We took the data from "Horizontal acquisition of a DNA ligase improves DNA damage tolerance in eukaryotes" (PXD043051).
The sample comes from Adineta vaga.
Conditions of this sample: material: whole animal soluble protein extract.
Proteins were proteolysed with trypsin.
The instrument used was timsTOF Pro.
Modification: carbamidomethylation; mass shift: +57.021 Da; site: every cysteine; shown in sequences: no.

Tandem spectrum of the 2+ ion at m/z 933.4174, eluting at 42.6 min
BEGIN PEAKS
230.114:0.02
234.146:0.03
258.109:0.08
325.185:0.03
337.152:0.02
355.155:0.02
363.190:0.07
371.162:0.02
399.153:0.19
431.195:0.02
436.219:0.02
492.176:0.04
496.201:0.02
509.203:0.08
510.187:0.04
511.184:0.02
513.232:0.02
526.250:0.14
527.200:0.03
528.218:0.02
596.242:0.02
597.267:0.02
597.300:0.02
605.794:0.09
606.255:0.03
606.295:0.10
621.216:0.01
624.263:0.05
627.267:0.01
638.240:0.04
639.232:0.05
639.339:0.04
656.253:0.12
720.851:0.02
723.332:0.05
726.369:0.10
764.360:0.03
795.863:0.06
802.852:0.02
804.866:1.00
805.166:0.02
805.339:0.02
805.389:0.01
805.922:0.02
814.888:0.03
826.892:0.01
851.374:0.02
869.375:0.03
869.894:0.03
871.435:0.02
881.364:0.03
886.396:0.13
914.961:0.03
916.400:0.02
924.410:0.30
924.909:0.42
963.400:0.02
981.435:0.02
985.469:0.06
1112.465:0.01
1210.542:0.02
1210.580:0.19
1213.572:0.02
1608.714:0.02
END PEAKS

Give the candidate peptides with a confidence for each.
QEPGDEPQVCSLYESK (99%)

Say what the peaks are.
- 234.146: y2
- 363.190: y3
- 526.250: y4
- 639.339: y5
- 726.369: y6
- 886.396: y7
- 985.469: y8
- 1210.580: y10
- 605.794: y10^2
- 1608.714: y14
- 804.866: y14^2
- 869.375: y15^2
- 258.109: b2
- 355.155: b3
- 656.253: b6
- 881.364: b8
- 795.863: y14-H2O^2
- 337.152: b3-H2O
- 509.203: b5-H2O
- 510.187: b5-NH3
- 638.240: b6-H2O
- 639.232: b6-NH3
- 963.400: b9-NH3
- 230.114: a2
- 924.410: parent-H2O^2
- 924.909: parent-NH3^2
- 325.185: int PQV
- 399.153: int EPGD
- 496.201: int PGDEP
- 624.263: int PGDEPQ
- 606.295: y10^2 isotope

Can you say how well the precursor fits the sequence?
With a calculated m/z of 933.4147, the error comes to +2.9 ppm.